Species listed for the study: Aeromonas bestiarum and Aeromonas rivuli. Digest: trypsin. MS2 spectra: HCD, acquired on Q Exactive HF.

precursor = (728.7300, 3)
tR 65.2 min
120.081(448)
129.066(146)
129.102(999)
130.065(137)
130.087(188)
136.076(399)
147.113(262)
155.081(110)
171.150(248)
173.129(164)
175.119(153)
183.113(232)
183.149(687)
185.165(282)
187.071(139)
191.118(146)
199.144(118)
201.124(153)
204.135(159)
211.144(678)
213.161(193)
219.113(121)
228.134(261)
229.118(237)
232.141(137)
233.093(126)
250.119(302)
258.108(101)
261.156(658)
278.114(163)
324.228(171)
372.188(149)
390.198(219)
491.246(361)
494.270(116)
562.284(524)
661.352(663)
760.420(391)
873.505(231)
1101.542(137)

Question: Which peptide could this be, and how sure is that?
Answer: GAVETSEKLDAPLIVVATEGGK (99%)

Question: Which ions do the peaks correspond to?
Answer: 147.113 -> y1 | 204.135 -> y2 | 261.156 -> y3 | 390.198 -> y4 | 491.246 -> y5 | 562.284 -> y6 | 661.352 -> y7 | 760.420 -> y8 | 873.505 -> y9 | 129.066 -> b2 | 228.134 -> b3 | 1101.542 -> b11 | 129.102 -> y1-H2O | 130.087 -> y1-NH3 | 372.188 -> y4-H2O | 324.228 -> int. PLI

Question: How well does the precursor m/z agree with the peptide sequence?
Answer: Since the calculated m/z is 728.7301, the error works out to -0.2 ppm.

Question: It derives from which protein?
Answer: Pyruvate kinase (pyk-3, A0A2X4NHR1, Aeromonas caviae), residues 365 to 386 (shared; other genes: 4).

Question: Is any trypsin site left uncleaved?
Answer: Missed cleavage count: 1; located after K8.

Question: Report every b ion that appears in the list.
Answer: b2, b3 and b11.